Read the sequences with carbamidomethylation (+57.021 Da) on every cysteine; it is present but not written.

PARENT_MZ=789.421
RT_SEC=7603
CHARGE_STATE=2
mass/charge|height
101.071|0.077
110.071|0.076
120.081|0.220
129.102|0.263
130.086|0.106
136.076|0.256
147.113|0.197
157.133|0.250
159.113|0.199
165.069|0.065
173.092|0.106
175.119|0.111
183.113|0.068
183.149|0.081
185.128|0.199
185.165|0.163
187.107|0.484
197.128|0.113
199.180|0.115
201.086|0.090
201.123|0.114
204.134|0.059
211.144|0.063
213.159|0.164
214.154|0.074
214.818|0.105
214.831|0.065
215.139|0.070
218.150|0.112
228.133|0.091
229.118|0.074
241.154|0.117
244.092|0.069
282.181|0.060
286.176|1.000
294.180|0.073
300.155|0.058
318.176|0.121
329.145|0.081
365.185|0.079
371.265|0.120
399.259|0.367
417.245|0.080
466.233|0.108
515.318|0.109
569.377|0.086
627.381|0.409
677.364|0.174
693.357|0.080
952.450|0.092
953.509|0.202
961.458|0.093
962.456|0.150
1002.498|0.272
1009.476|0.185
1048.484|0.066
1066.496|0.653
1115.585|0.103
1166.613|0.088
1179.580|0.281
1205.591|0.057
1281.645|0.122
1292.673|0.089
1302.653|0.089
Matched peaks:
147.113 y1 +K
218.150 y2 +A
365.185 y3 +M(+15.99)
466.233 y4 +T
693.357 y7 +GGL
952.450 y9 +GW(+15.99)
1009.476 y10 +G
1066.496 y11 +G
1179.580 y12 +I
1292.673 y13 +I
187.107 b2 +SV
286.176 b3 +V
399.259 b4 +I
129.102 y1-H2O
130.086 y1-NH3
201.123 y2-NH3
515.318 y5-CH4SO
1002.498 y11-CH4SO
1048.484 y11-H2O
1115.585 y12-CH4SO
159.113 a2
371.265 a4
185.165 internal VI-CO
197.128 internal LT-H2O
213.159 internal VI
215.139 internal LT
228.133 internal IGG
Potential peptides: {"SVVIIGGGW(+15.99)GGLTM(+15.99)AK": "75%"}
Precursor neutral mass: 1576.827 Da

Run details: Proteins extracted in Laemmli buffer with DTT, sonication, 95 °C, then urea; SDS-PAGE in-gel tryptic digest; label-free nanoLC-MS/MS on C18 with Q Exactive HF, data-dependent top-20 HCD; X!Tandem search against metagenomes. The sample: organism: microbial mat metagenome (Epsilon- and Gammaproteobacteria); material: filamentous microbial biofilm; setting: shallow-water marine gas vent, about 3 m depth; extract: total protein, Laemmli buffer and urea, in-gel trypsin digest; method: label-free nanoLC-MS/MS, C18, Q Exactive HF, data-dependent acquisition. Digestion enzyme: trypsin.